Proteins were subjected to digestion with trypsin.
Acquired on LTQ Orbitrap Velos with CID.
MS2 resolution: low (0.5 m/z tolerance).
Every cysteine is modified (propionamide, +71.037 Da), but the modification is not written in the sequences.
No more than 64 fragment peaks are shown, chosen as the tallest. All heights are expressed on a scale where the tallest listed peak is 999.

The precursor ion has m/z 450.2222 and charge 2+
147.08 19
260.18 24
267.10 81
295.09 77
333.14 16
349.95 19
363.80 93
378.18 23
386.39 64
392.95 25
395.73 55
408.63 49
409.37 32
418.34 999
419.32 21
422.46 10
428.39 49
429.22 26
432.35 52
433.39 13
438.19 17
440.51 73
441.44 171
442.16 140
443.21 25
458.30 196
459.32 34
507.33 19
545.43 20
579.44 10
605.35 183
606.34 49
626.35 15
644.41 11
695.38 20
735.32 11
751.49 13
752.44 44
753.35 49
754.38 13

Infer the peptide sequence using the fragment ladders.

The 2+ precursor ion, m/z 450.2222, has neutral mass 898.430 Da.

For the y series, read from the C-terminus and start from water plus a proton (19.018):
y1 147.08: +128.06 = K/Q
y2 260.18: +113.10 = L/I
y4 458.30: +198.12 = a mass that would fit P + T, or V + V
y5 605.35: +147.05 = perhaps F, or M(+15.99)
y6 752.44: +147.09 = F
End of the y ladder to MH+: 147.00 = perhaps F, or M(+15.99)

Starting from a proton (1.007), the b series reads from the N-terminus:
b2 295.09: +294.08 = a mass that would fit F + F, or F + M(+15.99), or M + Y, or M(+15.99) + M(+15.99)
b3 442.16: +147.07 = perhaps F, or M(+15.99)
b 753.35: +311.19 = a mass that would fit C(+71.04) + H
Between the last b ion and the whole peptide (MH+ - H2O): 128.08 = K/Q

That gives [147.00 Da]F[147.07 Da][198.12 Da]L(K/Q); these steps do not settle the rest. Each L may be isoleucine.

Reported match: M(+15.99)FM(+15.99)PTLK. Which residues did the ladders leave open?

Gap 147.00 -> M(+15.99) (147.035)
Gap 147.07 -> M(+15.99) (147.035)
Gap 198.12 -> PT (198.100)
Total: 898.429 Da calculated, 898.430 Da from the precursor.

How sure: confident, 99%
Annotated peaks: 147.08 = y1+; 260.18 = y2+; 267.10 = a2+; 295.09 = b2+; 441.44 = prec-H2O++; 442.16 = b3+; 443.21 = b3+ M+1; 458.30 = y4+; 459.32 = y4+ M+1; 605.35 = y5+; 606.34 = y5+ M+1; 752.44 = y6+; 753.35 = b6+; 754.38 = b6+ M+1